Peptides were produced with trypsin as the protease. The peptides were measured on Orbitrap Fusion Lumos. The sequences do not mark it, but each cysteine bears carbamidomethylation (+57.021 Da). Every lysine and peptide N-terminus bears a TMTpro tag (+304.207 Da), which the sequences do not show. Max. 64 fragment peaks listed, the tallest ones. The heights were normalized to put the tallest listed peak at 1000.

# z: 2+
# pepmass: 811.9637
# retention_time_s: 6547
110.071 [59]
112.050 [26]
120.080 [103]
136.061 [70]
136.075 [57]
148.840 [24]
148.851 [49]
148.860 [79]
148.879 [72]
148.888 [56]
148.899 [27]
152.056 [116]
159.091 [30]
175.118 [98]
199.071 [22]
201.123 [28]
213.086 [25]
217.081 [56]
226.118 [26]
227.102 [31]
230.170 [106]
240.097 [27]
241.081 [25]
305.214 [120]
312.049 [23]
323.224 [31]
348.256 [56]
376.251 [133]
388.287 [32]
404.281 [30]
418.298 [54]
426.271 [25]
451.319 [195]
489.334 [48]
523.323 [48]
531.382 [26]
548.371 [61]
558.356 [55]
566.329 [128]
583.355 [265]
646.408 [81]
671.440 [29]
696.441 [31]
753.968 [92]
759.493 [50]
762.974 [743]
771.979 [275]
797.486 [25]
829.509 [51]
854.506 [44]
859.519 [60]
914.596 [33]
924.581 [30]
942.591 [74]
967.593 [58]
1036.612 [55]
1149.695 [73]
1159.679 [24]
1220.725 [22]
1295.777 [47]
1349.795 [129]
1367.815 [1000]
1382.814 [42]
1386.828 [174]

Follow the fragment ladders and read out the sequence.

The neutral mass is 1621.913 Da for the 2+ precursor at m/z 811.9637.

Starting from water plus a proton (19.018), the y series reads from the C-terminus:
y1 175.118: +156.100 = R
y? 583.355: +408.237 = a gap that this step does not resolve
y? 696.441: +113.086 = L/I
y? 797.486: +101.045 = T
y? 854.506: +57.020 = G
y? 967.593: +113.087 = L/I
The whole peptide (MH+) lies 655.33 above the last y ion, matching a gap that this step does not resolve

b-ion series, N-terminus onward, starting at 1.007 (a proton):
b1 376.251: +375.244 = A with the terminal +304.21
b2 489.334: +113.083 = L/I

Across the two ladders, b 489.334 to the complement of y 967.593: 167.00 = S(+79.97)

What the steps support is ALS[+79.9663]LGTL[408.237 Da]R; they leave the rest open. Each L may be isoleucine.

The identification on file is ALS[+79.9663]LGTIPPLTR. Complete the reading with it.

The gap of 408.237 is PPLT, calculated 408.237.
Calculated mass 1621.913 Da; observed 1621.913 Da.

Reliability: almost certain
Fragment matches:
| m/z | ion |
|---|---|
| 175.118 | y1 |
| 583.355 | y5 |
| 696.441 | y6 |
| 797.486 | y7 |
| 854.506 | y8 |
| 967.593 | y9 |
| 376.251 | b1 |
| 489.334 | b2 |
| 566.329 | y5-17 |
| 1036.612 | y10-98 |
| 1149.695 | y11-98 |
| 558.356 | b3-98 |
| 671.440 | b4-98 |
| 829.509 | b6-98 |
| 942.591 | b7-98 |
| 348.256 | a1 |
| 762.974 | p-98^2 |
| 305.214 | cleaved tag |